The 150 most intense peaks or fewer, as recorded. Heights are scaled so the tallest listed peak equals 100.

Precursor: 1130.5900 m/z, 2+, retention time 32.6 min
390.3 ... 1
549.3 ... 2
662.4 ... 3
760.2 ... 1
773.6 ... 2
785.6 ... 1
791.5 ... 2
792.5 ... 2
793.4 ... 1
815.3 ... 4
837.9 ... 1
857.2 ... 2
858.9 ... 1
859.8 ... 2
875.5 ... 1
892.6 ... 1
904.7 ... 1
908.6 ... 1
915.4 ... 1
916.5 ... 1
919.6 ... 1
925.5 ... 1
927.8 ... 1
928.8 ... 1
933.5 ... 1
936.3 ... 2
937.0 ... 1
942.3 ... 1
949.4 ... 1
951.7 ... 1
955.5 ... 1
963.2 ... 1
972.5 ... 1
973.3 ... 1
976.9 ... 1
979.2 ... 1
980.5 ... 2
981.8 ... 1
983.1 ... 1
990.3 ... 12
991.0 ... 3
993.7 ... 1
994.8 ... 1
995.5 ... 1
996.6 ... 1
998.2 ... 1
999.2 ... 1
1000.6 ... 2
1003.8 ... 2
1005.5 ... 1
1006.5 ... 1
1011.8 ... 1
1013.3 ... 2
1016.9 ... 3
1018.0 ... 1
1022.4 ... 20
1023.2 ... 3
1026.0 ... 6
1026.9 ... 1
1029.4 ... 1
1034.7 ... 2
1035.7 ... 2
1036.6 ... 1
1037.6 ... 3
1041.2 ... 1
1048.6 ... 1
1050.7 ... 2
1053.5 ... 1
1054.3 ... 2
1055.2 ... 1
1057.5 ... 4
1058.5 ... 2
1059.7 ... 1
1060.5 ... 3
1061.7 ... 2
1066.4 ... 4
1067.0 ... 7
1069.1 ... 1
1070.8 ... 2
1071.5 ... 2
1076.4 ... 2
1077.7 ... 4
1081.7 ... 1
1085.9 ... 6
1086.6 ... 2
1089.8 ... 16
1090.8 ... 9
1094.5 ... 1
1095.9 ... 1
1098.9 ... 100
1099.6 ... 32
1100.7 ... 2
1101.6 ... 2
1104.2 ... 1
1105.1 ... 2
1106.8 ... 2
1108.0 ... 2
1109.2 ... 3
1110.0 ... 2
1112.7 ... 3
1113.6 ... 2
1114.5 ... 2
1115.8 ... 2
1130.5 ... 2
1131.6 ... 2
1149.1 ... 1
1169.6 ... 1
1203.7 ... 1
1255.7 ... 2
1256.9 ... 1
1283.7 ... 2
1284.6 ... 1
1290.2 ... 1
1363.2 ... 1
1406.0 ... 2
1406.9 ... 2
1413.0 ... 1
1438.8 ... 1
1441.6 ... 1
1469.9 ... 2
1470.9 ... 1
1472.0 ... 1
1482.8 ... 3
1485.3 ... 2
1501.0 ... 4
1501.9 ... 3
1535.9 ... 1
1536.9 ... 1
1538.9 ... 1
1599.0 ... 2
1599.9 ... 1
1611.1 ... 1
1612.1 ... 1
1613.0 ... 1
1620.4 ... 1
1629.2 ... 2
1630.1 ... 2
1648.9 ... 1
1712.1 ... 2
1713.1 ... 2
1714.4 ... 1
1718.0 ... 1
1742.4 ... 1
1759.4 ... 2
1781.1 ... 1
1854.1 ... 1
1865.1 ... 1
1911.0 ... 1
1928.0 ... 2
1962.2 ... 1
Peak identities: [(662.4, "y6"), (1255.7, "b10"), (1469.9, "b12"), (1599.0, "b13"), (1022.4, "b17++"), (1482.8, "y13-H2O"), (1256.9, "b10 iso1"), (1470.9, "b12 iso1"), (1599.9, "b13 iso1")]
Top candidate: M[+15.9949]IEIEKPRIETIEISEDAK
Confidence in the match: 90%
Modifications: oxidation on M1
Chemical formula: C97H166N24O35S
Calculated monoisotopic mass: 2259.1668 Da
Mass error: -0.6 ppm
Share of listed intensity explained: 8%
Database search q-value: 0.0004
Observed mass: 2259.165 Da
Order not shown by the fragments: M1-E10, T11-I12, I14-D17, A18-K19

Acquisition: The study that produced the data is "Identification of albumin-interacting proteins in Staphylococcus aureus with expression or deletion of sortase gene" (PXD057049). The sample analysed here came from Staphylococcus aureus. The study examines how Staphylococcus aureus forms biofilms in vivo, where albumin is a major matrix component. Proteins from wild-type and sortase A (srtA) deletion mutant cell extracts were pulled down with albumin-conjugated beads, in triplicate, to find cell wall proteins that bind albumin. Recorded for this sample: genotype: srtA deletion; treatment: albumin bait; extract: albumin pull-down. Peptides were generated by digestion with trypsin. Instrument and fragmentation method: LTQ Orbitrap Elite, CID. Fragment m/z values are accurate only to about 0.5.